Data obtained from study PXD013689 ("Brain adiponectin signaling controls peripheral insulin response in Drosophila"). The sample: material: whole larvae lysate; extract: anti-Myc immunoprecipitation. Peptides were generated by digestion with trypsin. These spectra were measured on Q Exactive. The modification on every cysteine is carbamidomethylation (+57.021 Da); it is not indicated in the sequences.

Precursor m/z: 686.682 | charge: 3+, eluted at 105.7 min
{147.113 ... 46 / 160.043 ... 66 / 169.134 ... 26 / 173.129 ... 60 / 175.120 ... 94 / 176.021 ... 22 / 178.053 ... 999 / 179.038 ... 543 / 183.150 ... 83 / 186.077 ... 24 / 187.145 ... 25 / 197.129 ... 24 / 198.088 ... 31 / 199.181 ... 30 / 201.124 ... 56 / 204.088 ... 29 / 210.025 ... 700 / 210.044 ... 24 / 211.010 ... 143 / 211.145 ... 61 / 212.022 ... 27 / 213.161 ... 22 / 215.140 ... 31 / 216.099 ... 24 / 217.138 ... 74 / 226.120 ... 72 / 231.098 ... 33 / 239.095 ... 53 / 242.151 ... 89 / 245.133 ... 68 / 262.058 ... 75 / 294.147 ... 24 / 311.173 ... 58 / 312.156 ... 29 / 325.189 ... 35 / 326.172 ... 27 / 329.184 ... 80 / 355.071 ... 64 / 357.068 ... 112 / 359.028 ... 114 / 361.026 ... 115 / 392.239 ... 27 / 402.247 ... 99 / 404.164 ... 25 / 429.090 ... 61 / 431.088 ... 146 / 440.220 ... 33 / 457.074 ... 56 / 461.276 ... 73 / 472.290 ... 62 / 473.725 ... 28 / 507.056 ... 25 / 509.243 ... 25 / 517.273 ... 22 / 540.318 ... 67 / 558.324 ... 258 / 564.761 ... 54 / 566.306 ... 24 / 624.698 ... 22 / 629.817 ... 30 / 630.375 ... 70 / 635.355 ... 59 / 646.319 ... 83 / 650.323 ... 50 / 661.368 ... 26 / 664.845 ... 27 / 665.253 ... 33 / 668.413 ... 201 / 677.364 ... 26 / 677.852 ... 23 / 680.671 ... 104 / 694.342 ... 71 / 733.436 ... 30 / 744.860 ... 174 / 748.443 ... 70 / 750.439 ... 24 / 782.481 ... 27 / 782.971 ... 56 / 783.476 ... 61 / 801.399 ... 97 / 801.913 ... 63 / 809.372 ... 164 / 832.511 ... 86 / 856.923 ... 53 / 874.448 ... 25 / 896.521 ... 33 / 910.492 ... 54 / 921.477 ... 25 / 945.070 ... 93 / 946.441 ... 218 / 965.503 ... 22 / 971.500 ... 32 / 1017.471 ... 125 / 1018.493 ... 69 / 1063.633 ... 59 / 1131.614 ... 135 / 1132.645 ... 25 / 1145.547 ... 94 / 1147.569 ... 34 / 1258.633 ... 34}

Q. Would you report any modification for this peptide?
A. Modifications to report: none.

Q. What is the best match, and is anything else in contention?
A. QSLQLTELQAHYEDVQR [99%]

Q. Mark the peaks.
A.
y7	946.441
y12++	744.860
y6	809.372
y8	1017.471
p-H2O+++	680.671
y3	402.247
y13++	801.399
y1	175.120
y9	1145.547
y5	646.319
b3	329.184
y11++	694.342
b3-H2O	311.173
y9-NH3++	564.761
y14-NH3++	856.923
y10	1258.633
b4-NH3	440.220
b2-H2O	198.088
y10++	629.817
b3-NH3	312.156
y7++	473.725
y8++	509.243
b2	216.099
y4	517.273
y16++	965.503

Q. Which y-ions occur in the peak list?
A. y1, y3, y4, y5, y6, y7, y8, y9, y10, y11, y12, y13 and y16.